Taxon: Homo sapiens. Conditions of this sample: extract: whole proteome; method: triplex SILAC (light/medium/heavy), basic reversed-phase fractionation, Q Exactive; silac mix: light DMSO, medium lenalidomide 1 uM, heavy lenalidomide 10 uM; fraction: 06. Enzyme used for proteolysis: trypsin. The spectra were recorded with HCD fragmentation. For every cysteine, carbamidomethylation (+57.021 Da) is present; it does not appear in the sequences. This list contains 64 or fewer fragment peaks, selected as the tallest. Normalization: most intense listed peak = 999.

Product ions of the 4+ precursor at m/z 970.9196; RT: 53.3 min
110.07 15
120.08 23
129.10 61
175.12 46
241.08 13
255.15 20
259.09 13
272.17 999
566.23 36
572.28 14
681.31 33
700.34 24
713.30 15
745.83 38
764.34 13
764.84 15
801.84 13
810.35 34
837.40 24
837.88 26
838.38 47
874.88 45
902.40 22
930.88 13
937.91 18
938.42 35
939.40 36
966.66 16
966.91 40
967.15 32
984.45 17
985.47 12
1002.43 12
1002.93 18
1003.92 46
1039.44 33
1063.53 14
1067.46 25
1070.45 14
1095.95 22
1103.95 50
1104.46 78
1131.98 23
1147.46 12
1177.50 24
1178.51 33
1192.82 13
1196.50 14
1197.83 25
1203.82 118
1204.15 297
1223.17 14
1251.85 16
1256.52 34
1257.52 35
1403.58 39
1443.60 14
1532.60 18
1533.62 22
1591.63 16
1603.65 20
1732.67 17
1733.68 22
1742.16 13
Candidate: KSSVMRENENGEEEEEEAEFGEEDLFHQQGDPR [0.90]
PTMs: none
Formula: C159H238N46O66S
Calculated mass: 3879.6402 Da
Precursor mass error: +2.3 ppm
Matched intensity: 80%
Bond coverage: 15 of 32
Protein: Lamin-B2 (LMNB2, Q03252)
Precursor neutral mass: 3879.649 Da
Annotation:
mz,ion
272.17,y2
1204.15,b31 3+ isotope
1203.82,b31 3+
1104.46,b19 2+ isotope
1103.95,b19 2+
838.38,y14 2+ isotope
175.12,y1
1003.92,b17 2+
874.88,b15 2+
966.91,precursor-NH3 4+ isotope
745.83,b13 2+
939.40,b16 2+
938.42,y16 2+ isotope
810.35,b14 2+
681.31,b12 2+
1039.44,b18 2+
967.15,precursor-NH3 4+ 2nd isotope
837.88,y14 2+
1177.50,b20 2+
700.34,y6
837.40,y7
120.08,imm(F)
902.40,y15 2+
255.15,y2-NH3
937.91,y16 2+
1002.93,y17 2+ isotope
984.45,y8
966.66,precursor-NH3 4+
110.07,imm(H)
764.84,y13 2+ isotope
572.28,y5
764.34,y13 2+
930.88,b16-NH3 2+
801.84,b14-NH3 2+
259.09,int(EE)
241.08,int(EE-H2O)
1002.43,y17 2+